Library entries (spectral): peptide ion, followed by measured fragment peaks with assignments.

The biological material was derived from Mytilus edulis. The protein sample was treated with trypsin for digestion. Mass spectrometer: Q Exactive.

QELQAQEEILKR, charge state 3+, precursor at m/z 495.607
110.071	25	?
120.080	25	?
129.065	21	?
129.102	67	?
130.086	16	?
131.117	20	?
136.075	14	?
147.112	19	?
155.081	13	?
167.081	16	?
175.118	91	y1
183.076	21	?
186.123	22	?
195.075	25	?
197.128	44	?
200.102	30	internal-QA
201.123	15	?
212.102	24	?
213.087	23	?
215.138	29	?
225.122	17	?
230.113	23	a2
240.097	34	b2-H2O
241.081	37	b2-NH3
242.149	25	internal-LQ
244.165	50	?
258.108	23	b2
303.212	33	y2
311.134	15	?
326.169	12	?
353.182	22	b3-H2O
354.164	17	b3-NH3
355.197	16	?
370.208	14	?
371.193	12	b3
385.228	13	y6-H2O++
416.297	69	y3
449.260	24	y7-H2O++
449.754	29	y7-NH3++
476.264	13	?
481.238	54	b4-H2O
489.602	10	prec-H2O+++
493.783	29	y8++
520.240	27	?
529.380	74	y4
532.279	10	?
548.807	24	y9-H2O++
549.300	41	y9-NH3++
552.273	27	b5-H2O
633.326	11	?
640.410	10	y5-H2O
658.422	75	y5
680.337	15	b6-H2O
684.352	13	?
687.396	10	?
748.350	19	?
769.452	20	y6-H2O
777.412	16	?
787.465	100	y6
809.373	10	b7-H2O
898.498	23	y7-NH3
915.520	25	y7
938.414	11	b8-H2O
986.561	35	y8
Match probability: 0.99

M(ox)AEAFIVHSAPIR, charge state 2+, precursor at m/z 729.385
102.055	9	immonium E
110.071	18	immonium H
120.080	17	immonium F
129.102	91	?
130.086	17	?
136.076	32	?
147.112	46	?
154.050	10	?
155.081	14	b2-CH4SO
158.092	8	y1-NH3
161.787	7	?
168.276	7	?
173.127	8	?
175.118	49	y1
183.148	11	?
185.055	9	?
191.084	34	a2
200.138	14	?
201.086	8	internal-AE
218.046	7	?
219.079	61	b2
225.096	8	internal-HS
226.118	8	?
227.101	17	?
228.133	33	?
244.164	11	?
252.109	7	?
260.196	27	?
284.123	12	b3-CH4SO
294.087	7	?
348.121	36	b3
355.159	17	b4-CH4SO
368.227	9	y3-NH3
385.253	16	y3
419.157	13	b4
456.290	12	y4
470.262	11	?
543.327	59	y5
566.224	10	b5
601.011	8	?
680.384	100	y6
697.374	14	?
720.388	15	prec-H2O++
741.629	8	?
779.453	91	y7
892.537	62	y8
1039.596	62	y9
1110.641	57	y10
1239.670	33	y11
Match probability: 0.99

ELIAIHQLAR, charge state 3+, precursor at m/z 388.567
84.044	8	immonium E-H2O
84.081	6	?
86.096	100	immonium L/I
87.055	1	?
101.060	2	?
102.055	5	a1
109.101	3	?
110.071	27	immonium H
111.044	2	?
120.080	13	?
129.054	5	?
129.065	3	?
129.102	6	?
130.085	3	?
141.065	3	?
143.117	2	?
147.064	7	?
147.112	4	?
155.092	3	?
157.133	14	internal-IA-CO
158.092	2	y1-NH3
166.060	3	?
172.132	3	?
173.116	4	?
175.118	10	y1
185.128	7	internal-IA
197.127	18	?
199.179	7	internal-LI-CO
201.122	2	?
215.138	13	a2
223.154	2	internal-IH-CO
225.122	3	b2-H2O
227.174	2	internal-LI
234.123	2	?
243.133	2	b2
246.155	4	y2
249.096	3	?
251.149	6	internal-IH
260.196	2	?
266.123	5	internal-HQ
275.207	1	?
295.162	8	?
304.175	3	?
310.211	1	?
312.681	49	y5++
322.186	4	internal-AIH
359.238	11	y3
369.222	7	y6++
377.145	1	?
379.205	3	internal-IHQ
396.231	2	y7-NH3++
404.741	14	y7++
450.247	2	?
461.283	5	y8++
469.288	3	y4-H2O
470.270	3	y4-NH3
487.296	30	y4
563.328	1	?
607.329	2	y5-NH3
617.359	2	?
624.354	29	y5
737.437	5	y6
764.425	3	?
808.475	4	y7
Match probability: 0.99

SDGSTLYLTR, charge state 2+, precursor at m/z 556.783
84.045	18	?
84.081	32	?
86.097	100	immonium L/I
87.055	9	?
91.054	4	?
101.071	13	?
102.055	8	?
104.053	10	?
110.071	48	?
115.050	14	?
120.080	58	?
129.102	39	?
130.086	14	?
131.081	9	?
136.075	63	immonium Y
147.112	18	?
157.060	35	?
158.092	6	y1-NH3
159.112	6	?
171.076	7	?
173.055	4	internal-DG
173.128	13	?
175.071	29	a2
175.118	32	y1
185.164	7	?
187.144	11	?
191.117	13	?
197.128	7	?
199.180	9	?
201.122	4	?
203.066	48	b2
219.112	13	?
225.098	4	?
226.117	4	?
227.173	7	?
228.097	4	?
235.106	17	?
242.077	6	b3-H2O
242.148	4	?
249.159	22	internal-LY-CO
259.139	9	y2-NH3
260.085	14	b3
276.167	19	y2
277.152	7	internal-LY
294.147	4	?
311.096	6	?
329.111	4	b4-H2O
372.224	4	y3-NH3
389.250	26	y3
394.136	4	?
412.145	8	?
457.214	4	?
535.285	9	y4-NH3
552.312	77	y4
553.322	16	?
665.397	42	y5
692.821	7	?
736.340	13	?
766.445	57	y6
817.450	4	?
853.482	14	y7
854.472	7	?
892.485	4	y8-H2O
910.495	53	y8
Match probability: 0.99

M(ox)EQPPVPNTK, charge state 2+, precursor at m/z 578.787
84.045	27	immonium E-H2O
84.081	37	immonium K-NH3
86.097	17	?
101.071	30	immonium Q
102.055	13	immonium E
104.053	22	immonium M
110.071	3	?
120.080	9	?
126.055	3	?
129.102	45	y1-H2O
130.069	15	?
130.086	16	y1-NH3
136.075	14	?
143.081	7	?
147.113	17	y1
157.097	4	?
167.081	4	?
169.133	7	?
175.089	30	?
175.118	14	?
181.096	8	?
185.055	3	?
185.092	11	?
195.076	4	?
195.113	7	?
203.085	32	?
209.092	10	?
212.102	12	?
213.086	4	b2-CH4SO
226.118	3	?
230.113	4	?
244.165	11	?
248.160	11	y2
249.090	10	a2
259.074	10	b2-H2O
274.122	19	?
277.085	21	b2
294.180	14	internal-PPV
306.143	4	?
313.150	9	internal-PNT
320.161	7	?
341.145	27	b3-CH4SO
365.142	3	?
376.718	7	y7++
405.142	36	b3
430.241	8	?
431.743	10	y8-H2O++
439.229	4	?
441.243	10	y4-H2O
459.256	83	y4
459.321	4	?
568.270	16	?
624.331	10	?
638.350	8	y6-NH3
655.376	16	y6
683.299	17	?
734.422	7	y7-H2O
735.403	14	y7-NH3
752.429	100	y7
811.355	20	?
863.463	4	y8-NH3
882.393	21	?
953.429	27	?
1024.463	11	?
Match probability: 0.99